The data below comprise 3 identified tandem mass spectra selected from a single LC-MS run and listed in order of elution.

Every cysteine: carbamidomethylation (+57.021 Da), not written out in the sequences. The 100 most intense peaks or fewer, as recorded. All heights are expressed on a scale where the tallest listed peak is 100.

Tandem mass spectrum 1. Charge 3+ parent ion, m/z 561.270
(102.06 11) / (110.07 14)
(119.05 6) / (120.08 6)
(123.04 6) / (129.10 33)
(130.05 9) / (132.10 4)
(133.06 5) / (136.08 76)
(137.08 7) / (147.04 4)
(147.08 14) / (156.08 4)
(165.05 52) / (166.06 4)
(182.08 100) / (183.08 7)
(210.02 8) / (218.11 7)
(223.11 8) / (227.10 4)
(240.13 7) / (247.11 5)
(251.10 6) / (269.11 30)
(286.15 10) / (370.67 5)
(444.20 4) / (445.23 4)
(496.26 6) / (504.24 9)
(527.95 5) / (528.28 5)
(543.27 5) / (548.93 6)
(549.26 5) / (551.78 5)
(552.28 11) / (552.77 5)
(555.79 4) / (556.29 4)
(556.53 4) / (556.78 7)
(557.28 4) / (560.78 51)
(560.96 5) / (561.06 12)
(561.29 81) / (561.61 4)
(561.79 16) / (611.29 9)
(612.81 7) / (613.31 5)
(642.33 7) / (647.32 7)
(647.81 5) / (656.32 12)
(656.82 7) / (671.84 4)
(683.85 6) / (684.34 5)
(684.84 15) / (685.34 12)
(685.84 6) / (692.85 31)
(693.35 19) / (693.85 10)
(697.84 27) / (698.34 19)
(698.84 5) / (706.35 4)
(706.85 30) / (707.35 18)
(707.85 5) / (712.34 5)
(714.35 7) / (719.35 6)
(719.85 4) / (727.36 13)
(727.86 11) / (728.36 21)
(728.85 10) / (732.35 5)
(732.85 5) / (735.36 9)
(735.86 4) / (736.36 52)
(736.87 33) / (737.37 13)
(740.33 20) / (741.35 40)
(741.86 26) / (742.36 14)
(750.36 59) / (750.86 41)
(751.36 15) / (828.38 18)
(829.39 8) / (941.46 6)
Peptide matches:
1. ERPGGNEITRGGSTSY isolated at M+1, probability 0.99
PTMs: none | Backbone bonds with an ion: 9 of 15
Ions assigned: 182.08 -> y1 +Y, 269.11 -> y2 +S, 828.38 -> y8, 941.46 -> y9 +I, 286.15 -> b2 +ER, 611.29 -> b6, 740.33 -> b7 +E, 370.67 -> b7++, 555.79 -> b10++ +ITR, 612.81 -> b12++ +GG, 656.32 -> b13++ +S, 706.85 -> b14++ +T, 750.36 -> b15++ +S, 251.10 -> y2-H2O, 647.32 -> b13-H2O++, 697.84 -> b14-H2O++, 741.35 -> b15-H2O++, 102.06 -> a1, 712.34 -> a7, 136.08 -> Y immonium, 137.08 -> Y immonium 13C, 183.08 -> y1 13C, 556.29 -> b10++ 13C, 613.31 -> b12++ 13C, 647.81 -> b13-H2O++ 13C, 656.82 -> b13++ 13C, 698.34 -> b14-H2O++ 13C, 698.84 -> b14-H2O++ 13C2, 707.35 -> b14++ 13C, 707.85 -> b14++ 13C2, 741.86 -> b15-H2O++ 13C, 742.36 -> b15-H2O++ 13C2, 750.86 -> b15++ 13C, 751.36 -> b15++ 13C2, 829.39 -> y8 13C

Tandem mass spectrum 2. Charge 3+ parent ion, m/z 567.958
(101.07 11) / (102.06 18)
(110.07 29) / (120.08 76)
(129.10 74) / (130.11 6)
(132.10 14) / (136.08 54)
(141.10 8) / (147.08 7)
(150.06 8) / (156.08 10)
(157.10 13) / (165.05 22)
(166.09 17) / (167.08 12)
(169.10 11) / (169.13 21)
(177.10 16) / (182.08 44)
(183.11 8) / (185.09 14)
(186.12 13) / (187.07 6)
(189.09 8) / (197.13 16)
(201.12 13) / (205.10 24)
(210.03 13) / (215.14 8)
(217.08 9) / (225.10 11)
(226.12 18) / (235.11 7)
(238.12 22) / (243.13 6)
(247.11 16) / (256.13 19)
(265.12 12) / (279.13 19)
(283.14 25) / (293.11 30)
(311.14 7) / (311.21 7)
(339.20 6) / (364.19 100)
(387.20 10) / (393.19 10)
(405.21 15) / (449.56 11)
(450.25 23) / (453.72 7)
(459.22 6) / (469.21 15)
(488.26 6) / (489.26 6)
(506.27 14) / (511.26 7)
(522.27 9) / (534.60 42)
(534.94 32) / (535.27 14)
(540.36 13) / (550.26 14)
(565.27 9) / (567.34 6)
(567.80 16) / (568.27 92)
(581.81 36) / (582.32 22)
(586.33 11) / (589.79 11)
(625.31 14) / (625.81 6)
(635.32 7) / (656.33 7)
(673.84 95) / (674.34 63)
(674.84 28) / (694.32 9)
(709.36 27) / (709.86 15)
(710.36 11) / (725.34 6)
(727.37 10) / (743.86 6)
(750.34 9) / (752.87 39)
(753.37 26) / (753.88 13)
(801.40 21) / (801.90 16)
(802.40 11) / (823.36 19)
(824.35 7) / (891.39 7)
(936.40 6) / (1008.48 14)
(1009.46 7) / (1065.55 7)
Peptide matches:
1. VPSAPAGLGKEEDAGRF isolated at M+1, probability 0.99
PTMs: none | Backbone bonds with an ion: 12 of 16
Ions assigned: 166.09 -> y1 +F, 450.25 -> y4 +AGR, 565.27 -> y5 +D, 694.32 -> y6 +E, 823.36 -> y7 +E, 1008.48 -> y9 +GK, 589.79 -> y11++ +GL, 625.31 -> y12++ +A, 673.84 -> y13++ +P, 709.36 -> y14++ +A, 752.87 -> y15++ +S, 801.40 -> y16++ +P, 534.60 -> y16+++, 197.13 -> b2 +VP, 743.86 -> y15-H2O++, 169.13 -> a2, 226.12 -> internal-PAG, 238.12 -> internal-PSA-H2O, 256.13 -> internal-PSA, 339.20 -> internal-PAGL, 102.06 -> E immonium, 120.08 -> F immonium, 534.94 -> y16+++ 13C, 535.27 -> y16+++ 13C2, 625.81 -> y12++ 13C, 674.34 -> y13++ 13C, 674.84 -> y13++ 13C2, 709.86 -> y14++ 13C, 710.36 -> y14++ 13C2, 753.37 -> y15++ 13C, 753.88 -> y15++ 13C2, 801.90 -> y16++ 13C, 802.40 -> y16++ 13C2

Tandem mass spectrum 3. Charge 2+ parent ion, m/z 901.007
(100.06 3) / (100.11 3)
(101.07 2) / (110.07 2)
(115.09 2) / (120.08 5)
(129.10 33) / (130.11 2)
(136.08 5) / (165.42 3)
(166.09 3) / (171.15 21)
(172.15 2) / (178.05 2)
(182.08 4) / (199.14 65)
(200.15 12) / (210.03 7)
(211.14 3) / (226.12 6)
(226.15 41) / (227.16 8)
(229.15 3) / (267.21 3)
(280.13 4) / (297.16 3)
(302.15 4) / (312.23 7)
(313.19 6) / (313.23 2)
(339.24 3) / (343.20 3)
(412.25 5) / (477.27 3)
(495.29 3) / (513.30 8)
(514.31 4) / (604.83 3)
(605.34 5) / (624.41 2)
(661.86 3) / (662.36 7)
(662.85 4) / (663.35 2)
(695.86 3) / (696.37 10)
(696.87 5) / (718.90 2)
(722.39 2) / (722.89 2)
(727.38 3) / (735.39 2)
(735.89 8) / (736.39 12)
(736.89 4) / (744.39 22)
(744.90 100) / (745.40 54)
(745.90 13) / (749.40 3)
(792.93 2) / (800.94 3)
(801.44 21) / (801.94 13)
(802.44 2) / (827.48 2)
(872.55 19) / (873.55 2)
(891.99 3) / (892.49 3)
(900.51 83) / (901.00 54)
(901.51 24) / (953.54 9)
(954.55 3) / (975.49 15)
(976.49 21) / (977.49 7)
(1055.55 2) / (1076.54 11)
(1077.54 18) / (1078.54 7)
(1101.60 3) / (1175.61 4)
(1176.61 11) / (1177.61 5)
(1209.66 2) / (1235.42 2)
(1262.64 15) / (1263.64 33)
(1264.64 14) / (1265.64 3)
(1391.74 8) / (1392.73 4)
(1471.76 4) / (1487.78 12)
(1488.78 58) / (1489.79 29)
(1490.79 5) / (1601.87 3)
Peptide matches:
1. VVIPKSVTPERIAENF isolated at M+2, probability 0.99
PTMs: none | Backbone bonds with an ion: 10 of 15
Ions assigned: 166.09 -> y1 +F, 280.13 -> y2 +N, 749.40 -> y6, 975.49 -> y8 +PE, 1076.54 -> y9 +T, 1175.61 -> y10 +V, 1262.64 -> y11 +S, 695.86 -> y12++ +K, 1487.78 -> y13 +P, 744.39 -> y13++, 800.94 -> y14++ +I, 199.14 -> b2 +VV, 312.23 -> b3 +I, 624.41 -> b6 +PKS, 735.39 -> y13-H2O++, 171.15 -> a2, 313.19 -> internal-PKS, 339.24 -> internal-IPK, 412.25 -> internal-PKSV, 513.30 -> internal-PKSVT, 696.37 -> internal-PERIAE, 120.08 -> F immonium, 172.15 -> a2 13C, 200.15 -> b2 13C, 313.23 -> b3 13C, 514.31 -> internal-PKSVT 13C, 735.89 -> y13-H2O++ 13C, 736.39 -> y13-H2O++ 13C2, 736.89 -> y13-H2O++ 13C3, 744.90 -> y13++ 13C, 745.40 -> y13++ 13C2, 745.90 -> y13++ 13C3, 801.44 -> y14++ 13C, 801.94 -> y14++ 13C2, 802.44 -> y14++ 13C3, 976.49 -> y8 13C, 977.49 -> y8 13C2, 1077.54 -> y9 13C, 1078.54 -> y9 13C2, 1176.61 -> y10 13C, 1177.61 -> y10 13C2, 1263.64 -> y11 13C, 1264.64 -> y11 13C2, 1265.64 -> y11 13C3, 1488.78 -> y13 13C, 1489.79 -> y13 13C2, 1490.79 -> y13 13C3

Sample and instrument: The analysed material came from Homo sapiens. Sarkosyl-insoluble filaments, HFIP disassembly, urea, reduction/alkylation, chymotrypsin digestion, STAGE-tip fractionation (5-60% MeCN), nanoLC C18, Q Exactive Plus, DDA top15. Sample details: material: prefrontal cortex, sarkosyl-insoluble filament extract; clinical group: FTLD-TDP type C; extract: sarkosyl-insoluble, chymotrypsin digest; fraction: 1. Digestion: chymotrypsin. Peptides were fragmented with HCD and the spectra were recorded on Q Exactive Plus.